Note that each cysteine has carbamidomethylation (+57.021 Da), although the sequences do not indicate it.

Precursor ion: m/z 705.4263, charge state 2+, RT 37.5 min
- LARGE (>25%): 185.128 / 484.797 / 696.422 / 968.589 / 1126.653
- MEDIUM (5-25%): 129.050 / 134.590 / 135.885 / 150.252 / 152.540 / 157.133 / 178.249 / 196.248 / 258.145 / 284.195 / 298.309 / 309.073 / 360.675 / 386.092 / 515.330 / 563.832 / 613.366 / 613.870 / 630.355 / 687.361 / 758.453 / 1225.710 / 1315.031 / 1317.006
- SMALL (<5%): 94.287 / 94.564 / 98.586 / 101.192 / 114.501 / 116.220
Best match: ALVGTPIKDIVAGR (prob. 0.90)
PTMs: none
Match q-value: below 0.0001
Source protein: Na(+)-translocating NADH-quinone reductase subunit A (nqrA, A0A2M8TJM8)
Residues: 278-291
Taxon: Prevotella intermedia
Residues the ladder does not order: A1-L2, G4-T5, P6-I7, I10-R14
Peaks accounted for:
  157.133 a2
  185.128 b2
  258.145 int. VGT
  284.195 b3
  484.797 y9^2
  515.330 y5
  563.832 y11^2
  613.366 y12^2
  613.870 y12^2+i
  630.355 y6
  696.422 prec-18^2
  758.453 y7
  968.589 y9
  1126.653 y11

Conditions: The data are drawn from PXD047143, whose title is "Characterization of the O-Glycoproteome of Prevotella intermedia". Sample species: Prevotella intermedia ATCC 25611 = DSM 20706. Recorded for this sample: strain: ATCC 25611. enzyme=trypsin. Instrument used: Orbitrap Fusion Lumos.